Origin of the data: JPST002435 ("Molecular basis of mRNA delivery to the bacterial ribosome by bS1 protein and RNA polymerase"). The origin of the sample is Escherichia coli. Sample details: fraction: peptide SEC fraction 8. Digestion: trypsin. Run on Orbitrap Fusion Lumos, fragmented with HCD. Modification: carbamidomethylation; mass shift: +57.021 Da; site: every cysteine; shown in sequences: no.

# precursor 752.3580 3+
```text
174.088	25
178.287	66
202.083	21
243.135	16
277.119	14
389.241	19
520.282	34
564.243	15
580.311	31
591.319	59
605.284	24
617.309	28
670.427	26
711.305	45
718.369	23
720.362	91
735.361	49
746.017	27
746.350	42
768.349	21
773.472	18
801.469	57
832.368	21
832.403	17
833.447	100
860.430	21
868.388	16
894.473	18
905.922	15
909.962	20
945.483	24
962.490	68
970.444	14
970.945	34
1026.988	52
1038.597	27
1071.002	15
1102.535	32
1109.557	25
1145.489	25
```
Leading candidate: NSIENHFDTSFELEAMLEK via the M+1 peak
ID confidence: very likely, 90%
Mods: none | Elemental formula: C98H148N24O35S | Matched intensity: 59% | Order taken from the database: N1-S2, N5-S10, L17-K19
Assigned peaks:
| m/z | ion |
|---|---|
| 174.088 | a2 |
| 202.083 | b2 |
| 243.135 | internal IE |
| 277.119 | internal FE |
| 389.241 | y3 |
| 520.282 | y4 |
| 564.243 | b10-H2O++ |
| 591.319 | y5 |
| 711.305 | b12++ |
| 720.362 | y6 |
| 746.017 | prec-H2O+++ |
| 746.350 | prec-NH3+++ |
| 832.368 | b14++ |
| 833.447 | y7 |
| 905.922 | y15++ |
| 962.490 | y8 |
| 970.444 | y16++ |
| 970.945 | y16++ M+1 |
| 1026.988 | y17++ |
| 1109.557 | y9 |
| 1145.489 | b10 |